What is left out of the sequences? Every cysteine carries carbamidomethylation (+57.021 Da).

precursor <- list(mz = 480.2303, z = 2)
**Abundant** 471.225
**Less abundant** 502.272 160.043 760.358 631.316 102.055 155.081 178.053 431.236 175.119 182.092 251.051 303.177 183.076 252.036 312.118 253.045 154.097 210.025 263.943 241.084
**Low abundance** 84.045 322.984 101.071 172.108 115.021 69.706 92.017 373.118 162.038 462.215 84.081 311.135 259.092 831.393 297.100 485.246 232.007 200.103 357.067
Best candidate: QAEEAQQR [99%]
Molecular formula: C37H62N14O16; Calculated monoisotopic mass: 958.4468 Da; Precursor error: -0.8 ppm; Bond coverage: 7 of 7; Taxon: Mus musculus; Measured neutral mass: 958.446 Da; Stretches of unproven order: none
Ions assigned:
- y1, 175.119
- y2, 303.177
- y3, 431.236
- y4, 502.272
- y5, 631.316
- y6, 760.358
- y7, 831.393
- b2, 200.103
- y4-NH3, 485.246
- b2-H2O, 182.092
- b2-NH3, 183.076
- b3-H2O, 311.135
- b3-NH3, 312.118
- a1, 101.071
- a2, 172.108
- precursor-H2O++, 471.225
- internal EE-H2O, 241.084
- internal EE, 259.092
- Imm-E-H2O, 84.045
- Imm-E, 102.055

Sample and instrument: Organisms in this study: Bos taurus and Mus musculus. Enzymatic digestion was performed using trypsin. The spectra were recorded on Q Exactive Plus.